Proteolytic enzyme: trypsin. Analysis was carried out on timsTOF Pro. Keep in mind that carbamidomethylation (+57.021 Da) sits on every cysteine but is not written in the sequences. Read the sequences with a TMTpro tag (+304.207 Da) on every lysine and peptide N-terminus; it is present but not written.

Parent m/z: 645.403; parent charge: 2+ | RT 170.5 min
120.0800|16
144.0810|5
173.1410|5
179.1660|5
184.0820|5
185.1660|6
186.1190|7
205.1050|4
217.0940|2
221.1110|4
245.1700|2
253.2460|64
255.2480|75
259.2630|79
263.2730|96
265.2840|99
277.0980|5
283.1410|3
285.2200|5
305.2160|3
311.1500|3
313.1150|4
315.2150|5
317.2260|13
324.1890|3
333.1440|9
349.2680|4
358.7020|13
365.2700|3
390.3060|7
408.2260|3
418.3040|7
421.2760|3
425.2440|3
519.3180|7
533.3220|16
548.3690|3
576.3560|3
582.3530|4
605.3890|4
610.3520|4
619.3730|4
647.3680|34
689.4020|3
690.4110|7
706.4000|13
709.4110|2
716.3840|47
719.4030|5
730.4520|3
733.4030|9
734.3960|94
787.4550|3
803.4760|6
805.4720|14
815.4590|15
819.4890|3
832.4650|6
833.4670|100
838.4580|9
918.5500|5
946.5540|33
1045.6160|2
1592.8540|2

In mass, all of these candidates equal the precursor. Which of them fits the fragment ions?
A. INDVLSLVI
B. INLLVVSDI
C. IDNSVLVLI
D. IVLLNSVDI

C, namely IDNSVLVLI. Looking at matched b and y ions, we get 3 for A, 1 for B, 7 for C and 1 for D.

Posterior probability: 98%
Peak assignments:
whole tag: 305.2160
a1+: 390.3060
b1+: 418.3040
b2+: 533.3220
a3+: 619.3730
b3+: 647.3680
a4+: 706.4000
b4-H2O+: 716.3840
b4+: 734.3960
a5+: 805.4720
b5-H2O+: 815.4590
b5+: 833.4670
a6+: 918.5500
b6+: 946.5540
b7+: 1045.6160